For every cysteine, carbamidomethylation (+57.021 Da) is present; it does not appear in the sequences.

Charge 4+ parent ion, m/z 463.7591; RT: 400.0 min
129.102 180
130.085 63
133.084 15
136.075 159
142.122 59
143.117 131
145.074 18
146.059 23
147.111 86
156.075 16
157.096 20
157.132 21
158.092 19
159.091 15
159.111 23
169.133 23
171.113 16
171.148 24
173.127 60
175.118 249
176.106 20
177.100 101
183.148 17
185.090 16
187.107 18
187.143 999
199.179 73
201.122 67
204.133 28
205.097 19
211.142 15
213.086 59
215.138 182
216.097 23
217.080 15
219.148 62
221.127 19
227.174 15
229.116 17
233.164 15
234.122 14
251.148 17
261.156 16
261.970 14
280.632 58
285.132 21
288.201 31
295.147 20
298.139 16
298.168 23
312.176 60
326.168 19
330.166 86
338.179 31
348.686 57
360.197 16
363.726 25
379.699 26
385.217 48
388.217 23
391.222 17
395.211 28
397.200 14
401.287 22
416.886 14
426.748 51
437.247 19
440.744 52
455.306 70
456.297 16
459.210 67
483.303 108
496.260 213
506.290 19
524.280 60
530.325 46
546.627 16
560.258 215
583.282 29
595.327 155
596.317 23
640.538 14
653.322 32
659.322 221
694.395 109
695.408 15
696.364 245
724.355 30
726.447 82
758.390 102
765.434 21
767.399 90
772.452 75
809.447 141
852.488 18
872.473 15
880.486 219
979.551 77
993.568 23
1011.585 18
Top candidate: TLLDRVPDLAVVTM(ox)HR (prob. 90%)
Elemental formula: C80H138N24O24S
Mass error: +2.0 ppm
Backbone bonds with an ion: 7 of 15
Source protein: Suppressor of forked domain-containing protein (TRIADDRAFT_59779, B3S6E7)
Residues: 378-393
Observed mass: 1851.007 Da
Peak identities: {"187.14": "a2", "175.12": "y1", "659.32": "y5", "560.26": "y4", "496.26": "y4-64", "215.14": "b2", "595.33": "y5-64", "694.40": "y6-64", "758.39": "y6", "330.17": "y5(2+)", "459.21": "y3", "312.18": "y2", "280.63": "y4(2+)", "385.22": "int(LDR)", "395.21": "y3-64", "379.70": "y6(2+)", "298.17": "y5-64(2+)", "765.43": "y7-64", "295.15": "y2-17", "326.17": "int(PDL)", "158.09": "y1-17", "546.63": "y14(3+)"}

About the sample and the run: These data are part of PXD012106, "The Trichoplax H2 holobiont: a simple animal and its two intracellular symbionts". In terms of species, the sample is from Trichoplax sp. H2. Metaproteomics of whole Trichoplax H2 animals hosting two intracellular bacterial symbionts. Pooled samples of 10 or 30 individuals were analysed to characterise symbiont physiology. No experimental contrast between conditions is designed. Experimental condition: material: whole animals. Proteolytic enzyme: trypsin. Instrument: Q Exactive, HCD.